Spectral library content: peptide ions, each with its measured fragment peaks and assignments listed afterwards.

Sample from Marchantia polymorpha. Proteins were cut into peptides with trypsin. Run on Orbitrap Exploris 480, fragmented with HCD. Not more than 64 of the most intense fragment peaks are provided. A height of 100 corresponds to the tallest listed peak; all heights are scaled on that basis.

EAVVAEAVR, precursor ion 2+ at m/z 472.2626
120.081	4	?
129.102	4	?
143.117	8	internal AV-28
147.113	3	?
154.097	2	?
155.081	14	?
158.092	3	y1-17
166.049	2	?
171.112	9	internal AV
171.149	12	internal VV-28
172.108	3	?
173.092	27	a2
175.119	20	y1
175.127	2	?
182.092	2	?
183.076	22	b2-18
185.128	2	?
197.127	1	?
199.144	4	internal VV
200.103	14	?
201.087	51	b2
202.064	2	?
214.156	2	?
254.150	8	?
256.166	2	?
257.160	6	y2-17
258.145	2	?
270.181	2	internal AVV
272.123	5	internal AEA
274.187	3	y2
282.144	11	b3-18
296.160	1	?
300.155	14	b3
328.198	4	y3-17
341.255	1	?
343.198	3	?
345.224	19	y3
353.217	7	?
371.192	6	internal VAEA
377.203	5	?
381.214	6	b4-18
399.223	1	b4
428.250	3	?
456.257	2	y4-18
457.240	1	y4-17
463.756	5	?
470.260	2	b5
474.266	25	y4
503.290	5	?
527.294	2	y5-18
528.278	3	y5-17
545.260	1	?
545.303	100	y5
561.324	3	?
614.326	2	?
627.344	2	y6-17
632.355	7	?
644.371	80	y6
727.422	1	?
743.439	26	y7
745.443	10	?
814.479	3	y8
816.455	1	?
856.479	3	?
Estimated probability: 99%

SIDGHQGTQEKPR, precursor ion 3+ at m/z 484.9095
128.107	10	?
129.102	20	?
133.711	6	?
173.119	8	?
173.128	100	a2
179.011	6	?
201.123	14	b2
272.171	14	y2
273.424	6	?
298.980	6	?
305.136	6	?
310.114	23	internal DGH
327.141	8	?
332.263	5	?
379.863	6	y10^3
406.863	8	?
438.172	8	internal DGHQ
463.246	7	y8-18^2
472.251	7	y8^2
529.308	14	y4
540.779	11	y9^2
551.775	9	?
569.289	11	y10^2
617.801	8	y11-18^2
618.296	9	y11-17^2
626.803	19	y11^2
627.306	26	y11^2 iso1
657.367	6	y5
683.346	7	y12^2
742.372	8	?
758.413	8	y6
815.432	33	y7
926.879	7	?
943.495	22	y8
Estimated probability: 99%

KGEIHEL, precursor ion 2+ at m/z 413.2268
129.102	100	?
130.086	23	?
132.102	14	y1
136.075	47	?
147.112	37	?
157.108	9	?
157.133	9	?
169.097	8	b2-17
169.133	9	?
173.128	29	?
175.119	24	?
183.112	25	?
197.128	20	?
200.139	8	?
219.112	35	?
226.155	12	?
243.133	37	y2-18
244.165	47	?
251.150	10	?
260.647	29	?
267.111	18	?
269.160	20	?
274.644	28	b5-17^2
283.157	33	b5^2
298.139	10	b3-17
339.166	24	b6-17^2
347.679	8	b6^2
348.173	12	?
356.686	9	?
357.250	9	?
380.191	15	y3-18
383.228	8	?
398.202	29	y3
401.214	15	?
404.714	14	precursor-17^2
409.219	10	?
411.223	11	b4-17
428.248	14	b4
436.219	10	?
437.212	24	internal GEIH
466.239	44	?
467.242	90	?
468.245	93	?
511.287	10	y4
513.278	8	?
520.287	8	?
525.281	11	?
530.304	38	?
537.312	15	a5
548.285	8	b5-17
565.306	28	b5
566.257	28	?
579.323	14	?
580.326	51	?
581.329	71	?
589.275	8	?
625.341	9	?
661.342	19	?
679.340	8	y6-18
696.394	9	?
697.349	37	y6
700.328	16	?
721.399	10	?
803.364	16	?
Estimated probability: 98%

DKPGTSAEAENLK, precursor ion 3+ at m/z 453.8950
129.102	82	y1-18
130.086	17	y1-17
131.070	28	?
131.081	19	internal GT-28
139.583	8	?
147.113	32	y1
149.081	13	?
155.081	33	internal PG
159.076	15	internal GT
173.092	25	internal AE-28
176.602	14	?
183.076	9	internal AE-18
184.108	8	?
200.139	10	internal NL-28
201.087	27	internal AE
209.092	14	?
222.133	8	?
226.118	28	b2-18
228.134	8	internal NL
238.118	21	internal PGT-18
244.092	15	internal EN
244.129	15	b2
256.129	22	internal PGT
260.196	25	y2
275.633	13	?
284.639	9	b6-18^2
296.170	16	?
307.139	9	?
314.180	9	?
315.129	30	internal AEN
325.150	19	?
343.160	13	internal PGTS
357.213	13	y3-17
370.207	19	?
374.239	32	y3
388.216	10	?
396.188	9	?
400.218	9	?
414.197	10	internal PGTSA
426.161	9	?
426.232	10	?
444.243	18	?
462.254	14	?
481.239	19	b5-18
485.271	16	y4-18
499.250	13	b5
503.281	34	y4
518.279	14	?
536.290	24	?
550.262	9	y11-17^2
568.272	27	b6-18
569.268	8	?
574.318	100	y5
586.281	23	b6
592.316	16	?
610.327	31	?
657.316	15	b7
666.354	14	?
684.363	43	?
685.352	41	y6-18
703.360	67	y6
740.387	13	?
758.400	51	?
774.397	19	y7
Estimated probability: 99%

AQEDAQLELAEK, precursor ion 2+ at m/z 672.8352
129.102	20	y1-18
130.086	16	y1-17
133.061	20	?
136.075	19	?
147.113	27	y1
155.081	11	?
161.074	10	?
166.050	18	?
172.108	9	a2
175.119	11	?
183.076	63	b2-17
187.144	19	?
200.103	100	b2
201.123	17	?
215.139	10	?
226.118	10	?
227.066	9	?
241.081	9	?
244.093	28	?
255.145	89	?
258.144	14	y2-18
260.087	9	?
270.144	15	?
272.172	21	?
276.155	17	y2
288.155	20	?
315.129	11	internal DAQ
329.145	11	b3
347.192	32	y3
356.107	9	?
358.134	9	?
383.228	12	?
426.161	11	b4-18
427.144	8	b4-17
428.286	18	?
444.174	11	b4
460.275	34	y4
499.323	10	?
557.255	12	?
589.319	26	y5
628.310	10	y11-18^2
628.377	44	?
654.394	13	?
657.355	11	?
670.380	32	?
686.298	9	?
690.851	15	?
702.402	35	y6
728.391	14	?
730.372	12	?
739.377	52	?
747.874	9	?
813.436	11	y7-17
830.461	18	y7
884.479	12	y8-17
901.498	32	y8
915.454	8	?
1016.523	38	y9
1056.524	8	?
1127.557	9	y10-18
1131.527	17	?
1139.556	9	?
1145.566	76	y10
1256.601	12	y11-17
Estimated probability: 99%

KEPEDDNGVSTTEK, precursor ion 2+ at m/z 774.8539
129.102	100	y1-18
130.086	5	y1-17
137.974	4	?
147.113	17	y1
199.108	14	internal EP-28
201.079	4	?
204.727	5	?
206.065	4	?
209.093	4	internal EP-18
216.342	4	?
222.123	5	?
227.103	14	internal EP
240.134	60	b2-18
241.118	5	b2-17
258.144	25	b2
276.156	7	y2
342.131	9	internal PED
362.527	4	?
374.759	4	?
377.203	8	y3
457.155	12	internal PEDD
478.250	10	y4
565.281	31	y5
637.282	5	b12^2
646.284	93	y12^2
721.371	15	y7
766.343	5	precursor-17^2
835.416	16	y8
950.442	13	y9
1065.468	28	y10
1105.266	4	?
1159.471	4	?
1176.499	6	y11-18
1194.511	17	y11
1195.497	7	?
1273.550	9	b12
1291.562	88	y12
1402.596	9	b13
1420.597	7	y13
Estimated probability: 99%